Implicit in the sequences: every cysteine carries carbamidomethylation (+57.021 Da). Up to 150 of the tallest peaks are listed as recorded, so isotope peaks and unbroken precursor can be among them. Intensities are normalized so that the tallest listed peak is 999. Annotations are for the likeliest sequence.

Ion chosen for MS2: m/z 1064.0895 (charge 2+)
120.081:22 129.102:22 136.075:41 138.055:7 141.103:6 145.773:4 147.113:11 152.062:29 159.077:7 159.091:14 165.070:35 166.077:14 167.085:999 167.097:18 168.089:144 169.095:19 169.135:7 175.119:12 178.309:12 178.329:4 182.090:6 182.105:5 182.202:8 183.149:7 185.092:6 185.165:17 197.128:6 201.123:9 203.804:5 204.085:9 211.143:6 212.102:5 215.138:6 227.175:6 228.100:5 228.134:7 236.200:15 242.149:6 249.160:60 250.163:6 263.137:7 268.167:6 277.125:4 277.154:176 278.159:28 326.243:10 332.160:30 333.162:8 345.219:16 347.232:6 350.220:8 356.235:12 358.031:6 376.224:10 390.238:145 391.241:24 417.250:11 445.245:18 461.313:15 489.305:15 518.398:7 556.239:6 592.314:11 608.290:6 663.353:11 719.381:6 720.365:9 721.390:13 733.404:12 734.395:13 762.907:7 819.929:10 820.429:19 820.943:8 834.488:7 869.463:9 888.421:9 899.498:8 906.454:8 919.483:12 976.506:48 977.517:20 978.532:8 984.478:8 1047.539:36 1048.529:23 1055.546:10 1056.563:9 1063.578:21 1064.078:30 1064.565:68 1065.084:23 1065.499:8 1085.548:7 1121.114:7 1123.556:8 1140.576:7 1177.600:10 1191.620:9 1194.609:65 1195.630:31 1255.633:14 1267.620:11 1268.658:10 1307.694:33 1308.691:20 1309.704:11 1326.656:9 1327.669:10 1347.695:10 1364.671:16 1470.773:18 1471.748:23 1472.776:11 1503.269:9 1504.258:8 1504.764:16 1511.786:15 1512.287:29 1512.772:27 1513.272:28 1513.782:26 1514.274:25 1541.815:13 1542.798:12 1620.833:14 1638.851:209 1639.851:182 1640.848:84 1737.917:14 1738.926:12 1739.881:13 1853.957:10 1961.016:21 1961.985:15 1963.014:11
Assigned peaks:
ion	m/z
y1 +K	147.113
y3 +SL	347.232
y7	733.404
y8 +W	919.483
y9 +G	976.506
y10 +A	1047.539
y11 +F	1194.609
y12 +I	1307.694
y13 +Y	1470.773
y14 +A	1541.815
y15 +P	1638.851
y15++	819.929
y16 +V	1737.917
y16++	869.463
b2 +YL	277.154
b3 +L	390.238
b4 +V	489.305
y1-H2O	129.102
y11-NH3	1177.600
y15-H2O	1620.833
b18-H2O	1963.014
a2	249.160
a4	461.313
p++	1064.078
internal VPA	268.167
internal LLV	326.243
internal PAY	332.160
internal PAYI	445.245
internal PAYIF	592.314
F immonium	120.081
Y immonium	136.075
W immonium	159.091
a2 M+1	250.163
b2 M+1	278.159
internal PAY M+1	333.162
b3 M+1	391.241
y15++ M+1	820.429
y9 M+1	977.517
y12 M+1	1308.691
y12 M+2	1309.704
y15 M+1	1639.851
y15 M+2	1640.848
y16 M+1	1738.926
Interpretation: YLLVPAYIFAGWSIADSLK
P(correct): 90%
Also possible: n/a
PTMs: none; Elemental formula: C105H155N21O26; Calculated mass: 2126.1452 Da; Explained intensity: 41%; Bonds covered: 13 of 18; Neutral mass: 2126.164 Da; Order not fixed by the main ion series: Y1-L2, S13-D16, S17-L18

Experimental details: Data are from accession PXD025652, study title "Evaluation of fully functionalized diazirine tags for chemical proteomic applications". Species of origin: Homo sapiens. The peptides come from proteins digested with trypsin. Instrument: Orbitrap Fusion Lumos (fragmentation by HCD).